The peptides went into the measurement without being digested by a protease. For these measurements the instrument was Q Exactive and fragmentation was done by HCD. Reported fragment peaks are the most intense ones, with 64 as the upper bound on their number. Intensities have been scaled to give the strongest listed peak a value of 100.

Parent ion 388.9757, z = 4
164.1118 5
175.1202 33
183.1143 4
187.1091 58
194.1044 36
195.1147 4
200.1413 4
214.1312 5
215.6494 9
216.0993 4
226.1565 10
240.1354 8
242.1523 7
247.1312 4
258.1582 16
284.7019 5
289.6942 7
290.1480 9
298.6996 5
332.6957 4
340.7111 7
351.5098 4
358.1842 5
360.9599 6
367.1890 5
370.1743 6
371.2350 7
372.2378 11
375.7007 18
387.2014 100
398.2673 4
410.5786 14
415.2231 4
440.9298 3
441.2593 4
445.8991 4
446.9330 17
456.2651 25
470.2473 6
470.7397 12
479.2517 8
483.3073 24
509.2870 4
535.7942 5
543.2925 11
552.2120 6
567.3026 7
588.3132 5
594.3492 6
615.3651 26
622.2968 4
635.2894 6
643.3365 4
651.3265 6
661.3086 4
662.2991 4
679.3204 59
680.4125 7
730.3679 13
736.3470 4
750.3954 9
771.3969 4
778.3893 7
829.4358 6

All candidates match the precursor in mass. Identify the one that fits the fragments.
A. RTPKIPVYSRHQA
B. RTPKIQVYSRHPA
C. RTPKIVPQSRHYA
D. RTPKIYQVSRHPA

RTPKIQVYSRHPA, candidate B. Matched b and y ions: 6 for A, 13 for B, 6 for C and 11 for D.

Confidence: secure
Matched peaks: 187.1091 y2+ | 567.3026 y5+ | 730.3679 y6+ | 829.4358 y7+ | 415.2231 y7++ | 479.2517 y8++ | 535.7942 y9++ | 258.1582 b2+ | 483.3073 b4+ | 298.6996 b5++ | 242.1523 b6+++ | 615.3651 b10++ | 410.5786 b10+++ | 456.2651 b11+++ | 470.2473 y8-H2O++ | 470.7397 y8-NH3++ | 289.6942 b5-H2O++